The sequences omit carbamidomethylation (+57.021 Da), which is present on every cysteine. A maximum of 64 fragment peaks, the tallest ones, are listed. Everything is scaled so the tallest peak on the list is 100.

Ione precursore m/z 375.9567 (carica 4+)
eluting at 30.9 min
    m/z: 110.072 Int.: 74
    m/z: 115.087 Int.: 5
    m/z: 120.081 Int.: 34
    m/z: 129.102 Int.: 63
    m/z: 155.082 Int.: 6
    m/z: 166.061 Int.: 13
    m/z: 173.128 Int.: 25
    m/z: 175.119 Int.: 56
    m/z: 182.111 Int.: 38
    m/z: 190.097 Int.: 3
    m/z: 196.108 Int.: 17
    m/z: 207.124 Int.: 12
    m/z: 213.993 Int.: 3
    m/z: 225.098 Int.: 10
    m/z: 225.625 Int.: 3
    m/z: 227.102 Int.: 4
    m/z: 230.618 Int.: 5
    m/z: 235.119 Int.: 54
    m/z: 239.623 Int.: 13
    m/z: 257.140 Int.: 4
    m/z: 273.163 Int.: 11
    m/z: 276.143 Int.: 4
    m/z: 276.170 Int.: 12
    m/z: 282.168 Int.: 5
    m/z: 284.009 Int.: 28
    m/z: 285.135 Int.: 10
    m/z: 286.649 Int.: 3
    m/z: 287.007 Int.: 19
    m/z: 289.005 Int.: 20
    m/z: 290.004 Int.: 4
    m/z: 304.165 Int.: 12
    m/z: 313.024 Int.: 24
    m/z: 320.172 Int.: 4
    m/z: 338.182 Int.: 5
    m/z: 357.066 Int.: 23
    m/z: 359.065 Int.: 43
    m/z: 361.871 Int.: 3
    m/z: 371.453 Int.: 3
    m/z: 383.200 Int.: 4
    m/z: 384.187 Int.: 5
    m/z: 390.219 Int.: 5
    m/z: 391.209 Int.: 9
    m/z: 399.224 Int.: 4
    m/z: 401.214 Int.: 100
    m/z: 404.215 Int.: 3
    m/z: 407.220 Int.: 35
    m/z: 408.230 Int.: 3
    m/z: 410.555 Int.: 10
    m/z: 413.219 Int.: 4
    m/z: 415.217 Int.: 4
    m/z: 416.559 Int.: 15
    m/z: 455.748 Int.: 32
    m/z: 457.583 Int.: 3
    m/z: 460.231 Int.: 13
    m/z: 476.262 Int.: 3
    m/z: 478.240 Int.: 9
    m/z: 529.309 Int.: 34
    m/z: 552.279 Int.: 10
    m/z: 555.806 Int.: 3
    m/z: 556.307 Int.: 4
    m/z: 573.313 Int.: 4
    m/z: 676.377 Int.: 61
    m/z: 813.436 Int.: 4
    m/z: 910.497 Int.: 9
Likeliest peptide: PGVHSLPHFKPER (99%)
Precursor error: -1.4 ppm
Explained intensity: 64%
Backbone bonds with an ion: 11 of 12
Protein: Cyclin-dependent kinase 14 (CDK14, O94921)
Residues: 358-370
Species: Homo sapiens
Residues whose order the peaks leave open: P1-G2
What each peak is: 175.119: y(1), 304.165: y(2), 401.214: y(3), 529.309: y(4), 676.377: y(5), 813.436: y(6), 407.220: y(6)²⁺, 910.497: y(7), 455.748: y(7)²⁺, 555.806: y(9)²⁺, 416.559: y(10)³⁺, 155.082: b(2), 391.209: b(4), 196.108: b(4)²⁺, 478.240: b(5), 239.623: b(5)²⁺, 413.219: b(8)²⁺, 383.200: y(3)-H2O, 384.187: y(3)-NH3, 460.231: b(5)-H2O, 230.618: b(5)-H2O²⁺, 573.313: b(6)-H2O, 404.215: b(8)-H2O²⁺, 371.453: prec-H2O⁴⁺, 207.124: int. PH-CO, 225.098: int. HS, 227.102: int. PE, 235.119: int. PH, 257.140: int. HF-CO, 276.170: int. FK, 285.135: int. HF, 320.172: int. HSL-H2O, 338.182: int. HSL, 110.072: immonium H, 120.081: immonium F, 556.307: y(9)²⁺+i

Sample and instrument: Organism: Homo sapiens. The peptide ions were fragmented by HCD.